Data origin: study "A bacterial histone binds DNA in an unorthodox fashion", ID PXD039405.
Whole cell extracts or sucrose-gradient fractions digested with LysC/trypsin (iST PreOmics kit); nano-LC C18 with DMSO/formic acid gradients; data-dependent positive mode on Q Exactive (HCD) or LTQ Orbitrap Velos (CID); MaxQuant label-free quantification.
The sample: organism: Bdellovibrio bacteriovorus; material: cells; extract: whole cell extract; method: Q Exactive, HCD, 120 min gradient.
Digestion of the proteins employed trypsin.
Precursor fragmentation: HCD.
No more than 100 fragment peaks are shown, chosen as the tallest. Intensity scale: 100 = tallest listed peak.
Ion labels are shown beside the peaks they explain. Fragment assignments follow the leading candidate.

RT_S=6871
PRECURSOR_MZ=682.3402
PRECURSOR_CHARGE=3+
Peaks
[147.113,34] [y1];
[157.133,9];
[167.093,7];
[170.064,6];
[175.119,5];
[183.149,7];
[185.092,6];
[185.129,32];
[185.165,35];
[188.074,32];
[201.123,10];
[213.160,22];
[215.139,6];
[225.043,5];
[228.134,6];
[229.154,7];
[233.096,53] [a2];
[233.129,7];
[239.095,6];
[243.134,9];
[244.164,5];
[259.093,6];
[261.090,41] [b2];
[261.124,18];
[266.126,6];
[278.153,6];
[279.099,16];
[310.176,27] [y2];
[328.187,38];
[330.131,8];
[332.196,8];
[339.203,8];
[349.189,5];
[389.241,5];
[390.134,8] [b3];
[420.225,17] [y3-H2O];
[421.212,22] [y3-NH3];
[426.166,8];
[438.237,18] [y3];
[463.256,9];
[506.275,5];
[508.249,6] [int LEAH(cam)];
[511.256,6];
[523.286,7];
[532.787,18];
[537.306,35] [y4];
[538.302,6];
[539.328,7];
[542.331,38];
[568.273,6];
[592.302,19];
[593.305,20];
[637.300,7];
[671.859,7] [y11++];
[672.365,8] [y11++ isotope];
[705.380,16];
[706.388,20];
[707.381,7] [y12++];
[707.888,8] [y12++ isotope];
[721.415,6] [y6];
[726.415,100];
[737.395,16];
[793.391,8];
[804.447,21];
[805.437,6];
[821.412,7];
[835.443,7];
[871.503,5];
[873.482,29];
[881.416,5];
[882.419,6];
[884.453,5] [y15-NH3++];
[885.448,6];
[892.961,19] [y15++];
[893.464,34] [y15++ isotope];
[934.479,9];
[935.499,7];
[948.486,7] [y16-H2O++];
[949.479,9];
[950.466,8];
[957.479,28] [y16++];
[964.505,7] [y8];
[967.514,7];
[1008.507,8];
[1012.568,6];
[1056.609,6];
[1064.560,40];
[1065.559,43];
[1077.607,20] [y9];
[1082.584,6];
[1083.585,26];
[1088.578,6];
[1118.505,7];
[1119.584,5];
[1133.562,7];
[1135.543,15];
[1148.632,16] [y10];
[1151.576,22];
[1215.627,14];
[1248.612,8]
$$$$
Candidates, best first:
1. MEELEAH(cam)AIENAIVQYK (0.90)
Error: +2.6 ppm; Explained intensity: 30%; Bonds covered: 13 of 16; Measured neutral mass: 2043.999 Da; Stretches of unproven order: L4-E5, E10-N11, A12-I13